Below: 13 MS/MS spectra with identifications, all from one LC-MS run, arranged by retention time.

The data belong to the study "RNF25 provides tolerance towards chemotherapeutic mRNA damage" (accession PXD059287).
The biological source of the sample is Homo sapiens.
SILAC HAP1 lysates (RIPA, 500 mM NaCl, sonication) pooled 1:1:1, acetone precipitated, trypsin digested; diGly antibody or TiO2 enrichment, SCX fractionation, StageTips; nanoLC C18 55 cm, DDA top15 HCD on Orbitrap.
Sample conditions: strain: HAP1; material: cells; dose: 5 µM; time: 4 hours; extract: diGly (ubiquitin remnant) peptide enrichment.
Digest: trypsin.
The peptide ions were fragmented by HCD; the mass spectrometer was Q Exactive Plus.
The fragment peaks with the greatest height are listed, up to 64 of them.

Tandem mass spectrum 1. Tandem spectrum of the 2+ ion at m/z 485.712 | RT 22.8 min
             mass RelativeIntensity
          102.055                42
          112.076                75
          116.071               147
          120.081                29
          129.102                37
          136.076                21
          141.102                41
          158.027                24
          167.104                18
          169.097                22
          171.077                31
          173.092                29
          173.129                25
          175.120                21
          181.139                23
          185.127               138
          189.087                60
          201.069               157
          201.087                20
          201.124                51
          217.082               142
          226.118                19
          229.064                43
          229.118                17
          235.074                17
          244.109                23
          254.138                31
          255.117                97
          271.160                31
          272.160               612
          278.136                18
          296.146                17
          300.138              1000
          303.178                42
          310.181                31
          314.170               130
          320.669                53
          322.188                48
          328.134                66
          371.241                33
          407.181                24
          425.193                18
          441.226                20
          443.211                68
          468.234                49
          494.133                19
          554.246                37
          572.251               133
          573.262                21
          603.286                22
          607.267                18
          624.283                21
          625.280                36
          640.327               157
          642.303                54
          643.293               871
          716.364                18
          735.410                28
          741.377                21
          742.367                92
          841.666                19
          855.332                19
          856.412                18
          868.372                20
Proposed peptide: C[+125.0477]VAEEER[+10.0083] (probable, 90%)
Organism: Homo sapiens
Assigned peaks:
300.14  a2
643.29  y5
201.07  a1
185.13  y1
572.25  y4
314.17  y2
742.37  y6
443.21  y3
328.13  b2
102.06  imm(E)
554.25  y4-H2O
625.28  y5-H2O
173.09  int AE-CO
201.09  int AE

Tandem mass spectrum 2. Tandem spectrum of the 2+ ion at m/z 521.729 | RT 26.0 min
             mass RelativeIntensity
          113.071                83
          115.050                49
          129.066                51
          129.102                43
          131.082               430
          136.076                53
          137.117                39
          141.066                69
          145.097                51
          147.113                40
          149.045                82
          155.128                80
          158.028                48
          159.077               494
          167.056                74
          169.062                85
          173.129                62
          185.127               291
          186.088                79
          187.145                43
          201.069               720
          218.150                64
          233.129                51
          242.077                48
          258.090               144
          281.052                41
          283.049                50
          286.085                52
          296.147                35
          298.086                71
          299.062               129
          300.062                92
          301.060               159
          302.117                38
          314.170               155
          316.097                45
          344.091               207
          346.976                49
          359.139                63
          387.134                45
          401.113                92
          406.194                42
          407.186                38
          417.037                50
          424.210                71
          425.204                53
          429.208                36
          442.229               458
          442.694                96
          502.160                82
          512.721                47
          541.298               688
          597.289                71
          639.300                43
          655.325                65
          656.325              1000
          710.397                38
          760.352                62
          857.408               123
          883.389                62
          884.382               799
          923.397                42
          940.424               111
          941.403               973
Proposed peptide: TGC[+125.0477]DVQER[+10.0083] (probable, 90%)
Organism: Homo sapiens
Assigned peaks:
656.33  y5
941.40  y7
884.38  y6
541.30  y4
159.08  b2
442.23  y3
131.08  a2
185.13  y1
344.09  int C[+125.0477]D
314.17  y2
258.09  int GC[+125.0477]-CO
442.69  y6 2+
401.11  int GC[+125.0477]D
502.16  b4
141.07  b2-H2O
359.14  a3
425.20  y3-NH3
286.09  int GC[+125.0477]
512.72  p-H2O 2+
316.10  int C[+125.0477]D-CO
387.13  b3
639.30  y5-NH3
923.40  y7-H2O

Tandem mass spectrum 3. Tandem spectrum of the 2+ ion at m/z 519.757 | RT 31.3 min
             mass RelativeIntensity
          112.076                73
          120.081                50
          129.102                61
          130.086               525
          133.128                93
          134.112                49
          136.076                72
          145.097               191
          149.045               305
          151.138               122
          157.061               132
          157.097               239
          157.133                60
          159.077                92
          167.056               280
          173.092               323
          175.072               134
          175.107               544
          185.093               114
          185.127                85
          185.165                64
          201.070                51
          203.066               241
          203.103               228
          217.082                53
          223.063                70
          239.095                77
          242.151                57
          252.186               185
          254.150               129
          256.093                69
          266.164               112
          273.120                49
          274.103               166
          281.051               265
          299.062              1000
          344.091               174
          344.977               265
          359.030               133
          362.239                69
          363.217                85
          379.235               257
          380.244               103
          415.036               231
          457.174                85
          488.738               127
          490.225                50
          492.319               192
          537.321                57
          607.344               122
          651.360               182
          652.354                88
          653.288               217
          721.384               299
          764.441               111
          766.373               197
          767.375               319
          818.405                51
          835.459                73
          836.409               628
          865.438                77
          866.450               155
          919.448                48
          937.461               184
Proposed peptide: TTDC[+125.0477]LQTK[+4.0251] (probable, 90%)
Organism: Homo sapiens
Assigned peaks:
836.41  y6
175.11  a2
721.38  y5
203.10  b2
252.19  y2
937.46  y7
151.14  y1
185.09  b2-H2O
380.24  y3
133.13  y1-H2O
457.17  int DC[+125.0477]L
363.22  y3-NH3
818.41  y6-H2O
134.11  y1-NH3
919.45  y7-H2O

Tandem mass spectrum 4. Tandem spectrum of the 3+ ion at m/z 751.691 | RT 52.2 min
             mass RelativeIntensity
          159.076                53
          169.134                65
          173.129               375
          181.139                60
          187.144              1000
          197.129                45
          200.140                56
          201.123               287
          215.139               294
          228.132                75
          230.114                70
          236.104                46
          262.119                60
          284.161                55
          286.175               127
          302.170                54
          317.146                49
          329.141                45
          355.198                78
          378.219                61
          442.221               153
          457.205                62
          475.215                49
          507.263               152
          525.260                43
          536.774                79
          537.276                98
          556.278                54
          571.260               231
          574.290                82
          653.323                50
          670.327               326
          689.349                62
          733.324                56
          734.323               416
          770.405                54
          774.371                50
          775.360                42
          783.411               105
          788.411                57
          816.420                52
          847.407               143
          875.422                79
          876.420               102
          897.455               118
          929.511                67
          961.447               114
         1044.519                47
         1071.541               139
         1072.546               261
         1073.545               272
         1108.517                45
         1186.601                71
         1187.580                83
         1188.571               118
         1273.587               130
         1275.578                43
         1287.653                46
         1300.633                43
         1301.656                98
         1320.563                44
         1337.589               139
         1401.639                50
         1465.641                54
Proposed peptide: TISASTQVQGGDFNLYENM[Oxidation]R[Label:13C(6)] (confident, 99%)
Mods: oxidation on M19 and a heavy SILAC label on R20
Backbone bonds with an ion: 12 of 19
Organism: Homo sapiens
Assigned peaks:
187.14  a2
734.32  y5
173.13  int IS-CO
670.33  y5-CH4SO
215.14  b2
201.12  int IS
571.26  y4
442.22  y3
507.26  y4-CH4SO
847.41  y6
1337.59  y11
1273.59  y11-CH4SO
897.46  y7-CH4SO
961.45  y7
783.41  y6-CH4SO
355.20  b4-H2O
228.13  int QV
230.11  int TQ
689.35  b7
378.22  y3-CH4SO
181.14  y1
262.12  int FN
788.41  b8
733.32  y12 2+
200.14  int QV-CO
284.16  b3-H2O
302.17  b3
770.41  b8-H2O
1465.64  y12
159.08  int SA
317.15  int STQ
1044.52  y8-CH4SO
197.13  b2-H2O
1108.52  y8
1320.56  y11-NH3
1275.58  b13-NH3

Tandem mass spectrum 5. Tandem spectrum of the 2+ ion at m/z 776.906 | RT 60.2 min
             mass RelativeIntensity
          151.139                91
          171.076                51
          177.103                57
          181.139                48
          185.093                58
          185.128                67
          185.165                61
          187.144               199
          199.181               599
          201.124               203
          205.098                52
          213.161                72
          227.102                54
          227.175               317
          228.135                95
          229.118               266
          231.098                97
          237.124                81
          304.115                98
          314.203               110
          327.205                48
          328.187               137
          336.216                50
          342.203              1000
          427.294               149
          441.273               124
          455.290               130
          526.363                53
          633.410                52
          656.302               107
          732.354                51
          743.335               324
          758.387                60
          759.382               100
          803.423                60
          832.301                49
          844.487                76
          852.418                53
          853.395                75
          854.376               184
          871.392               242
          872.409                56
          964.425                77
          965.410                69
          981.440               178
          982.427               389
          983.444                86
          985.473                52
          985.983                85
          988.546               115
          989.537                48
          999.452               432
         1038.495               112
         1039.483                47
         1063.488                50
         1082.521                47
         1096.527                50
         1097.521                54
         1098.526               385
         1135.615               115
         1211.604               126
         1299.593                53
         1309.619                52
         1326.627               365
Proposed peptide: LLDLVQQSC[+125.0477]NYK[+4.0251] (probable, 90%)
Organism: Homo sapiens
Assigned peaks:
342.20  b3
199.18  a2
999.45  y7
982.43  y7-NH3
1098.53  y8
1326.63  y10
743.34  y5
227.18  b2
229.12  int LD
871.39  y6
201.12  int LD-CO
981.44  y7-H2O
427.29  a4
328.19  int DLV
455.29  b4
1211.60  y9
441.27  int LDLV
314.20  y2
656.30  y4
228.14  int VQ
151.14  y1
213.16  int LV
185.17  int LV-CO
1309.62  y10-NH3

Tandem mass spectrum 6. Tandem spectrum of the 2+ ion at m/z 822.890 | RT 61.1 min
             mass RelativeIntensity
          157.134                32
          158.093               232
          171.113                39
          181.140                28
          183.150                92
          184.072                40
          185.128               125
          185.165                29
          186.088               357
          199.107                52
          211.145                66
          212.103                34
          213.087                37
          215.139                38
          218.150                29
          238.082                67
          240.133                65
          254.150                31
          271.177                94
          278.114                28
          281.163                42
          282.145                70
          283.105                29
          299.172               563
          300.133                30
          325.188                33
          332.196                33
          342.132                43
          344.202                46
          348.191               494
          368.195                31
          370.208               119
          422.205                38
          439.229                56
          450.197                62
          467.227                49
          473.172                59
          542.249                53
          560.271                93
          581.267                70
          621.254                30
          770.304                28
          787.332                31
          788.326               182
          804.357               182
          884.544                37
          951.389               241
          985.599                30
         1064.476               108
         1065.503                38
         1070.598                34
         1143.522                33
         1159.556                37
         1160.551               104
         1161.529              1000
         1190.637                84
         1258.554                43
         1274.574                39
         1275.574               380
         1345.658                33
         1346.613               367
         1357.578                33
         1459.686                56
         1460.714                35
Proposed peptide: NALANPLYC[+125.0477]PDYR[+10.0083] (probable, 90%)
Organism: Homo sapiens
Assigned peaks:
1161.53  y8
299.17  b3
348.19  y2
1275.57  y9
1346.61  y10
186.09  b2
951.39  y6
158.09  a2
788.33  y5
185.13  y1
370.21  b4
1064.48  y7
271.18  a3
560.27  y4
183.15  int PL-CO
282.15  b3-NH3
581.27  y8 2+
211.15  int PL
1459.69  y11
467.23  b5-NH3
1258.55  y9-NH3
281.16  b3-H2O
213.09  int PD
212.10  int NP
325.19  int NPL
1143.52  y8-H2O

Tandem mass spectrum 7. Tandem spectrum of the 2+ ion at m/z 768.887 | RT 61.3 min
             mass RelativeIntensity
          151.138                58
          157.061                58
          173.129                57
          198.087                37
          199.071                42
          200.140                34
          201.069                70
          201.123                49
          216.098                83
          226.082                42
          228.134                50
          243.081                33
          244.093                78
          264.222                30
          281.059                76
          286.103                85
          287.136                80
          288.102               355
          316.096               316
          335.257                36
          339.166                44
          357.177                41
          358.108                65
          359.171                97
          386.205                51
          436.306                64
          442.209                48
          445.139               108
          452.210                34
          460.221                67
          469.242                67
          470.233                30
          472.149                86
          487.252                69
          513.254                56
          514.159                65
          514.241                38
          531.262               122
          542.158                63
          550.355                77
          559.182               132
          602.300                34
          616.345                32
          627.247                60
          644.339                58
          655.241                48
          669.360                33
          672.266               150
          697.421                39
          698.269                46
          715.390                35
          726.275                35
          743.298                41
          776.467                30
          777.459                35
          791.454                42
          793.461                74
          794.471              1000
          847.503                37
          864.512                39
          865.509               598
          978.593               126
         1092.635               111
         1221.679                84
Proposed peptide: SC[+125.0477]ENLAPFNTALK[+4.0251] (probable, 90%)
Organism: Homo sapiens
Assigned peaks:
794.47  y7
865.51  y8
288.10  a2
316.10  b2
672.27  b5
559.18  b4
978.59  y9
1092.64  y10
445.14  b3
359.17  int PFN
472.15  int C[+125.0477]EN
1221.68  y11
216.10  int NT
287.14  int NTA
244.09  int EN
550.36  y5
460.22  int PFNT
358.11  int C[+125.0477]E
436.31  y4
542.16  b4-NH3
151.14  y1
644.34  int PFNTAL
228.13  int NL
655.24  b5-NH3
339.17  int ENL-H2O
226.08  int EN-H2O
743.30  b6
357.18  int ENL
697.42  y6
847.50  y8-H2O
198.09  int NT-H2O
335.26  y3
726.28  b6-NH3
200.14  int NL-CO
776.47  y7-H2O
264.22  y2

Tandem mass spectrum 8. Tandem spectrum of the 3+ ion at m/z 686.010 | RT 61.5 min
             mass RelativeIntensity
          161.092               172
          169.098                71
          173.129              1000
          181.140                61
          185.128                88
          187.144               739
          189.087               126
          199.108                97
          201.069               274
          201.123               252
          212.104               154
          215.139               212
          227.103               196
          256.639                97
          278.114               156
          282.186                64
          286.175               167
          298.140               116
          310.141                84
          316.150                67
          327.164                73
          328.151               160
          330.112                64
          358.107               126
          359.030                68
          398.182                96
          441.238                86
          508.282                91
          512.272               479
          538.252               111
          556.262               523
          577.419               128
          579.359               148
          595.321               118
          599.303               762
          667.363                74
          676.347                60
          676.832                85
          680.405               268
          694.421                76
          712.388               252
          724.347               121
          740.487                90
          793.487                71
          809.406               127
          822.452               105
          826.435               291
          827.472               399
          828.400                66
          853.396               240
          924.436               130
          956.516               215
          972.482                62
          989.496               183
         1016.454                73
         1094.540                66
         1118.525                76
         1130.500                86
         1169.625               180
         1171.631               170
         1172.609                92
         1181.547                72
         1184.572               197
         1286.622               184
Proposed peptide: TLPETLDPAEYNISPETR[Label:13C(6)15N(4)] (confident, 99%)
Mods: a heavy SILAC label on R18
Backbone bonds with an ion: 10 of 17
Organism: Homo sapiens
Assigned peaks:
599.30  y5
187.14  a2
556.26  int PETLD
512.27  y4
826.44  y7
712.39  y6
215.14  b2
1286.62  y11
989.50  y8
286.18  y2
328.15  int PET
809.41  y7-NH3
298.14  int PAE
199.11  y3-H2O 2+
256.64  y4 2+
185.13  y1
441.24  b4
310.14  int PET-H2O

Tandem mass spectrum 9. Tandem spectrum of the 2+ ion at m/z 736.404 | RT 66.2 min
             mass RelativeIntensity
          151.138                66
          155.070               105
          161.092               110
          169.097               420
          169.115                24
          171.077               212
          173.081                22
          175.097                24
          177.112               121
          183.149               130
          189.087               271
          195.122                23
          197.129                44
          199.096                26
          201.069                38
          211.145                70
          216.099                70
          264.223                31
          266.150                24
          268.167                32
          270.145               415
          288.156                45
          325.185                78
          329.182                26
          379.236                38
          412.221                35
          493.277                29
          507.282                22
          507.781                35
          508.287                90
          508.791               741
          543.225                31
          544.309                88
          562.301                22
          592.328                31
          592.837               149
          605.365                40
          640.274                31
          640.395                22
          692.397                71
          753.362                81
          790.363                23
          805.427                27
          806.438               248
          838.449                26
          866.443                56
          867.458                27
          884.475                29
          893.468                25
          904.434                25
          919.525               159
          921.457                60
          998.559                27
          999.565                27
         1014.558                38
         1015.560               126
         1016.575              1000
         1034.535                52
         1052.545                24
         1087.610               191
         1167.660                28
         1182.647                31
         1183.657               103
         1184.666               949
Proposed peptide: TSVPAPLNSC[+125.0477]LLK[+4.0251] (probable, 90%)
Organism: Homo sapiens
Assigned peaks:
1016.58  y8
1184.67  y10
508.79  y8 2+
169.10  int PA
270.15  b3-H2O
189.09  b2
806.44  y6
171.08  b2-H2O
1087.61  y9
919.53  y7
592.84  y10 2+
183.15  int PL-CO
161.09  a2
544.31  y9 2+
753.36  int PLNSC[+125.0477]L
325.19  int PLN
692.40  y5
211.15  int PL
151.14  y1
288.16  b3
197.13  int VP
605.37  y4
379.24  int PAPL
412.22  int PLNS
268.17  int VPA
264.22  y2
640.27  int PLNSC[+125.0477]
543.23  int LNSC[+125.0477]
493.28  int PAPLN
999.57  y8-H2O M+1
998.56  y8-H2O
867.46  b9
266.15  int PAP

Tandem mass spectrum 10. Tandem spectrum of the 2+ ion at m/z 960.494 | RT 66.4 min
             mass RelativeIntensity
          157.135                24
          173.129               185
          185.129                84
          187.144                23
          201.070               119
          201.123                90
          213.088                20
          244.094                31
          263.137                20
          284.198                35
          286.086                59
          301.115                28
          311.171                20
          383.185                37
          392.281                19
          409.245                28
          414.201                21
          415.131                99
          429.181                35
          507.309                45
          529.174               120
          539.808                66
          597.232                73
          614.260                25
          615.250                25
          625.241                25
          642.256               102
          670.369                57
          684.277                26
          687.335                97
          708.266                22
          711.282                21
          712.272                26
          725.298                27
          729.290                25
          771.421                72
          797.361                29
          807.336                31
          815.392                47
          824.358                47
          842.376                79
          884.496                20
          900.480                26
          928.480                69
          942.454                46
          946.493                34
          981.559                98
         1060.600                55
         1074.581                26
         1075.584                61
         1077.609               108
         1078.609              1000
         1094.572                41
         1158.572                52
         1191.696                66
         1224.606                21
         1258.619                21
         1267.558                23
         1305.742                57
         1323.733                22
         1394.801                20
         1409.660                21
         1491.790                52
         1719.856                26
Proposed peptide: TVC[+125.0477]GENLPPLTYDQLK[+4.0251] (probable, 90%)
Organism: Homo sapiens
Assigned peaks:
1078.61  y9
173.13  a2
529.17  int C[+125.0477]GEN
415.13  int C[+125.0477]GE
981.56  y8
687.34  int PPLTYD
201.12  b2
842.38  b7
597.23  b5-H2O
771.42  y6
1191.70  y10
539.81  y9 2+
286.09  int C[+125.0477]G
1305.74  y11
670.37  y5
1060.60  y9-H2O
1491.79  y13
824.36  b7-H2O
507.31  y4
429.18  b3
244.09  int EN
409.25  int PPLT
301.12  int GEN
712.27  b6-NH3
1719.86  y14
729.29  b6
615.25  b5
414.20  int GENL
711.28  b6-H2O
884.50  y7
392.28  y3

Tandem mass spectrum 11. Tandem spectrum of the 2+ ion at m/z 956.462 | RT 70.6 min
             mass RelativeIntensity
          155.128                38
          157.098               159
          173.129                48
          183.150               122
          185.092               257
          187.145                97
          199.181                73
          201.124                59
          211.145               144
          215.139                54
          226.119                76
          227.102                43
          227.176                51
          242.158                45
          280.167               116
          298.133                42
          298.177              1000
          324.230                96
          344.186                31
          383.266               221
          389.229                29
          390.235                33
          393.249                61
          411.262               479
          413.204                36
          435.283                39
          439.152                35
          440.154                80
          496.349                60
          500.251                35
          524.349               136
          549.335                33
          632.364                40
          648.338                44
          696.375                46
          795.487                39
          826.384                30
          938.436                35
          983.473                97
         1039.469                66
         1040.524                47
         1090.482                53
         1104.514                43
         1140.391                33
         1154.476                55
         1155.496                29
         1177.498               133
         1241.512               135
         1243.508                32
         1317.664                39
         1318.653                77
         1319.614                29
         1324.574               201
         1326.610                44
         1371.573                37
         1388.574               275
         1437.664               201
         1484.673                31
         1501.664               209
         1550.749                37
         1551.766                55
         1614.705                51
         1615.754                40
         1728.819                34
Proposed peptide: SPLIIFSDC[+125.0477]DM[+15.9949]NNAVK[+4.0251] (probable, 90%)
Organism: Homo sapiens
Assigned peaks:
298.18  b3
411.26  b4
1388.57  y11
185.09  b2
383.27  a4
1501.66  y12
1324.57  y11-CH4SO
1437.66  y12-CH4SO
157.10  a2
211.15  int PL
524.35  b5
1241.51  y10
183.15  int PL-CO
280.17  b3-H2O
324.23  int PLI
199.18  int LI-CO
1039.47  y8
393.25  b4-H2O
496.35  a5
1154.48  y9
1090.48  y9-CH4SO
227.18  int LI
696.38  y6
632.36  y6-CH4SO
435.28  y4
1550.75  y13-CH4SO
1371.57  y11-NH3
549.34  y5

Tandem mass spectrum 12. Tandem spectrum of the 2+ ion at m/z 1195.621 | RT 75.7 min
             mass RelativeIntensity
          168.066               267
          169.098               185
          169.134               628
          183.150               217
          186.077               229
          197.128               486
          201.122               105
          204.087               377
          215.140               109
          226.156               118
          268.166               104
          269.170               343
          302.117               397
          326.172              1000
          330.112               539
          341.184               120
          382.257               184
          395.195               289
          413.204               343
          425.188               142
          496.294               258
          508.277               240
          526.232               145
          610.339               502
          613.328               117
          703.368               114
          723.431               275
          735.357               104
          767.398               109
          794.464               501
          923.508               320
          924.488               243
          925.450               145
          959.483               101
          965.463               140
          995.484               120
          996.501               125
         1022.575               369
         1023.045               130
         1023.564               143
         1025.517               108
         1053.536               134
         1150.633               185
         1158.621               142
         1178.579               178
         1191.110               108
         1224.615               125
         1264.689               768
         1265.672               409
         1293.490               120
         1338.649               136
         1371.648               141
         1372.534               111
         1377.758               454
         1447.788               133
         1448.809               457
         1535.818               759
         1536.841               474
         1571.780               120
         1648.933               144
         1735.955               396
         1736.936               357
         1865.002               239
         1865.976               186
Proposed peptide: TC[+125.0477]PVESLSAINQVEALNNLNK[+8.0142] (probable, 90%)
Organism: Homo sapiens
Assigned peaks:
326.17  int PVE
1264.69  y11
1535.82  y14
169.13  int PV-CO
330.11  b2
610.34  y5
794.46  y7
197.13  int PV
1448.81  y13
1377.76  y12
302.12  a2
1735.96  y16
1022.58  y9
269.17  y2
413.20  int PVES
923.51  y8
723.43  y6
496.29  y4
924.49  y17-NH3 2+
1865.00  y17
1150.63  y10
382.26  y3
526.23  b4
1648.93  y15
425.19  int C[+125.0477]PV

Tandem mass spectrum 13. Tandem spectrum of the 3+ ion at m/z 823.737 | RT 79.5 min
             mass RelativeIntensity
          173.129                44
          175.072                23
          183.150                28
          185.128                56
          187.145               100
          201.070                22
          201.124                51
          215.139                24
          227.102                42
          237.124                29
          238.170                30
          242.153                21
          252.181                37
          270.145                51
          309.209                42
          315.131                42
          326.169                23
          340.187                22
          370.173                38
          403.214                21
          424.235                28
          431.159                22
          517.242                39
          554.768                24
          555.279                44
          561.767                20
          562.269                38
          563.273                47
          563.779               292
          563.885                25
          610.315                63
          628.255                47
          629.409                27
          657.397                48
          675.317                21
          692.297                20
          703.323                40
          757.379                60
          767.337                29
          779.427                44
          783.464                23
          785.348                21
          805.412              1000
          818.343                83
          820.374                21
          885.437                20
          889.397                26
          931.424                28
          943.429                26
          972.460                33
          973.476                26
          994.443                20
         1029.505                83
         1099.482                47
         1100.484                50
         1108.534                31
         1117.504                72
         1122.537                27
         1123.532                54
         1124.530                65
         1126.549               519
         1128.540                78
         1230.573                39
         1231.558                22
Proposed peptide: SSLSC[+125.0477]SLQEGLIPGSQFWDASK[+4.0251] (probable, 90%)
Organism: Homo sapiens
Assigned peaks:
1126.55  y10
563.78  y10 2+
1029.51  y9
1117.50  b10
610.32  y5
757.38  y6
270.15  b3-H2O
1100.48  b10-H2O M+1
1099.48  b10-H2O
315.13  int QEG
309.21  y3
703.32  int PGSQFW
517.24  int PGSQF
1230.57  b11
370.17  int PGSQ
972.46  y8
1108.53  y10-H2O
238.17  y2
931.42  b8
424.24  y4
554.77  y10-H2O 2+
175.07  b2
785.35  b7-H2O
885.44  y7